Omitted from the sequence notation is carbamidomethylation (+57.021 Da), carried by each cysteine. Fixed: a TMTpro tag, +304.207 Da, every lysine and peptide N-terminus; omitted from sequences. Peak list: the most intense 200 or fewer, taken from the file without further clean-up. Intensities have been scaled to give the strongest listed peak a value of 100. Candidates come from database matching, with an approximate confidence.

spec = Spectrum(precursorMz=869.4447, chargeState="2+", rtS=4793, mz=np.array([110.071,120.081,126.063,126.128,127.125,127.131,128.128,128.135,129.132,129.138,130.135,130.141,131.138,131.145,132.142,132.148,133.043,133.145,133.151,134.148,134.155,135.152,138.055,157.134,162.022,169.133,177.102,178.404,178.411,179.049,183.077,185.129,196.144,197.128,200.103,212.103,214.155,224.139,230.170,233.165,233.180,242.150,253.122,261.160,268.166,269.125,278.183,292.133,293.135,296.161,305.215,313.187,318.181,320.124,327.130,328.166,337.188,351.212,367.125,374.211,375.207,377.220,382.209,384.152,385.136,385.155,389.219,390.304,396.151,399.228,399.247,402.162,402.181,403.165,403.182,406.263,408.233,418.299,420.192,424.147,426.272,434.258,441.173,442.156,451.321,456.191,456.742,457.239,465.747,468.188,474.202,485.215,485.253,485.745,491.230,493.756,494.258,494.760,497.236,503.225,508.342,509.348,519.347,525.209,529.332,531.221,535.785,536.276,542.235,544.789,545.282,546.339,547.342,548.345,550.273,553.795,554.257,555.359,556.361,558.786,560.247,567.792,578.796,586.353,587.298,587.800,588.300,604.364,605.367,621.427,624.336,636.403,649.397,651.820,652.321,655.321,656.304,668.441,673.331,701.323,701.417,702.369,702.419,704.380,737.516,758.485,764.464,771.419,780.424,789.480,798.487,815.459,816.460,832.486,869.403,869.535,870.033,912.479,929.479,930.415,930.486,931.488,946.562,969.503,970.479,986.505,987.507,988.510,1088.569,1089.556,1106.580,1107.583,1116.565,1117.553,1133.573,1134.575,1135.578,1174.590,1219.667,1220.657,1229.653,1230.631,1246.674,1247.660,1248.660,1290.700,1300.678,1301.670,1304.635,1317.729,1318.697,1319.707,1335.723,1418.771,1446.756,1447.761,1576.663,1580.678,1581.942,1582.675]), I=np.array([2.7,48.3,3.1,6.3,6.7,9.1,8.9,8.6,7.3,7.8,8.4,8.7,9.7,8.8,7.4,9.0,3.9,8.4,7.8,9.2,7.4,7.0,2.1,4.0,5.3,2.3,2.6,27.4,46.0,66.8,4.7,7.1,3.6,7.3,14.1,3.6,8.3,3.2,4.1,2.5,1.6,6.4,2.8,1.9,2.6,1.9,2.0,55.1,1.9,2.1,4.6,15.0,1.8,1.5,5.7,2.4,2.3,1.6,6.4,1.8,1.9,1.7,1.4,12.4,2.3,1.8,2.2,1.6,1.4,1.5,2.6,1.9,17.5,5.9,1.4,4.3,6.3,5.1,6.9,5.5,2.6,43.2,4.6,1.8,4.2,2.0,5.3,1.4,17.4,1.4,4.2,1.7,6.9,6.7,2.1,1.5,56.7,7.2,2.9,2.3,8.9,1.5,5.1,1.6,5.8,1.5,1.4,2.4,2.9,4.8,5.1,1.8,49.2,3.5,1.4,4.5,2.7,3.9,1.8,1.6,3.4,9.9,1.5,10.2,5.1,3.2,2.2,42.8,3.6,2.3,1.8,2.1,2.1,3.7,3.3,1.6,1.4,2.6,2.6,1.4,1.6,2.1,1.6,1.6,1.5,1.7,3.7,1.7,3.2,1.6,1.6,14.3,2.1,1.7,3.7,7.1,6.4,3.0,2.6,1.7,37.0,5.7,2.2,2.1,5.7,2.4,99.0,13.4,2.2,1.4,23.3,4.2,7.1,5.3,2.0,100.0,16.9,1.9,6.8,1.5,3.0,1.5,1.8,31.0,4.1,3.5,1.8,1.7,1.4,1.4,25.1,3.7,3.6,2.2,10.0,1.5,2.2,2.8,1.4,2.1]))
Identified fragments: 179.05 (y1); 292.13 (y2); 420.19 (y3); 491.23 (y4); 1304.64 (y12); 434.26 (b1); 547.34 (b2); 604.36 (b3); 701.42 (b4); 815.46 (b5); 930.49 (b6); 987.51 (b7); 1134.58 (b8); 1247.66 (b9); 1318.70 (b10); 1446.76 (b11); 402.18 (y3-H2O); 403.17 (y3-NH3); 474.20 (y4-NH3); 529.33 (b2-H2O); 586.35 (b3-H2O); 912.48 (b6-H2O); 969.50 (b7-H2O); 970.48 (b7-NH3); 1116.57 (b8-H2O); 1117.55 (b8-NH3); 1229.65 (b9-H2O); 1230.63 (b9-NH3); 1300.68 (b10-H2O); 406.26 (a1); 519.35 (a2); 1106.58 (a8); 1219.67 (a9); 1290.70 (a10); 157.13 (int. LA-CO); 185.13 (int. LA); 200.10 (int. AQ); 212.10 (int. PN); 214.16 (int. QL-CO); 233.17 (int. FL-CO); 242.15 (int. QL); 261.16 (int. FL); 268.17 (int. IGP); 269.13 (int. GPN); 313.19 (int. LAQ); 318.18 (int. GFL); 320.12 (int. DGF); 327.13 (int. PND); 382.21 (int. IGPN); 384.15 (int. GPND); 389.22 (int. GFLA); 426.27 (int. LAQL); 531.22 (int. PNDGF); 120.08 (F immonium); 133.04 (C(cam) immonium); 305.22 (intact tag); 126.13 (tag reporter); 127.13 (tag reporter); 127.13 (tag reporter); 128.13 (tag reporter); 128.14 (tag reporter); 129.13 (tag reporter); 129.14 (tag reporter); 130.14 (tag reporter); 130.14 (tag reporter); 131.14 (tag reporter); 131.15 (tag reporter); 132.14 (tag reporter); 132.15 (tag reporter); 133.15 (tag reporter); 133.15 (tag reporter); 134.15 (tag reporter); 134.16 (tag reporter); 135.15 (tag reporter); 293.14 (y2 M+1); 385.16 (int. GPND M+1); 403.18 (y3-H2O M+1); 548.35 (b2 M+1); 605.37 (b3 M+1); 816.46 (b5 M+1); 931.49 (b6 M+1); 988.51 (b7 M+1); 1107.58 (a8 M+1); 1135.58 (b8 M+1); 1248.66 (b9 M+1); 1301.67 (b10-H2O M+1); 1319.71 (b10 M+1); 1447.76 (b11 M+1)
Candidates:
1) EIGPNDGFLAQLC (almost certain, 99%)
Molecular formula: C70[13C]7H121N17[15N]2O24S
Mass error: +1.2 ppm
Intensity explained: 70%
Bond coverage: 12 of 12
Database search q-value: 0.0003
Termini: one end was not made by the enzyme

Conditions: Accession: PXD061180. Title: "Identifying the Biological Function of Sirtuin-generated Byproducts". The sample derives from Homo sapiens. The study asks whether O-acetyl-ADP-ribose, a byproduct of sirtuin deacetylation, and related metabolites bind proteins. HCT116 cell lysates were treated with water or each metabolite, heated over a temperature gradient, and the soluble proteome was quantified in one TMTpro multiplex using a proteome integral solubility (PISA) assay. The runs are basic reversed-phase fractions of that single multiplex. Sample details: strain: HCT116; material: cell lysate; extract: soluble fraction after 48-58 °C heat gradient; multiplexed treatments: water control, O-acetyl-ADP-ribose, ADP-ribose, nicotinamide, NAD, AMP (1 mM each). The sample was digested using trypsin. How were the spectra acquired? On Orbitrap Fusion Lumos, using HCD.